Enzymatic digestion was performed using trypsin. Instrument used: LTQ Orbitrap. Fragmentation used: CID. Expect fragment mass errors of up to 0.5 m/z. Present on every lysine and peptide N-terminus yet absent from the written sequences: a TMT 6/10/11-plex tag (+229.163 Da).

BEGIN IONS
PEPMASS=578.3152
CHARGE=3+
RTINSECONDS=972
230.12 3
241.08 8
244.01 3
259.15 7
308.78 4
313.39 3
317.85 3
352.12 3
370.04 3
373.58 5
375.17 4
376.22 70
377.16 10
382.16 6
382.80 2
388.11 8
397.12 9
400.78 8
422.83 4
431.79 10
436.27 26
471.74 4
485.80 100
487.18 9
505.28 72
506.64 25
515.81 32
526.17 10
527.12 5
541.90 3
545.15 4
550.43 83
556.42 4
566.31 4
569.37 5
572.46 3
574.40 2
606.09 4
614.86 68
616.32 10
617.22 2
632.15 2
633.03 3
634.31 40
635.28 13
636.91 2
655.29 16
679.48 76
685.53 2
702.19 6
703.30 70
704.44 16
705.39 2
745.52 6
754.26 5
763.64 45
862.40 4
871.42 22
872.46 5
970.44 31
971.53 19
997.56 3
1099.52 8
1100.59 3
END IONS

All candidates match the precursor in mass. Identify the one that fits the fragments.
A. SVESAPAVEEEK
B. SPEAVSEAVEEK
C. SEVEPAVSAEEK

A; SVESAPAVEEEK.

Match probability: 0.99
Assignments: 376.22 y1 | 377.16 y1 M+1 | 382.16 y4++ | 400.78 b6++ | 431.79 y5++ | 436.27 b7++ | 485.80 b8++ | 487.18 y2-H2O | 505.28 y2 | 506.64 y7-H2O++ | 515.81 y7++ | 550.43 b9++ | 614.86 b10++ | 616.32 y3-H2O | 617.22 y3-H2O M+1 | 634.31 y3 | 635.28 y3 M+1 | 679.48 b11++ | 703.30 b5 | 704.44 b5 M+1 | 862.40 y5 | 871.42 b7 | 872.46 b7 M+1 | 970.44 b8 | 971.53 b8 M+1 | 1099.52 b9 | 1100.59 b9 M+1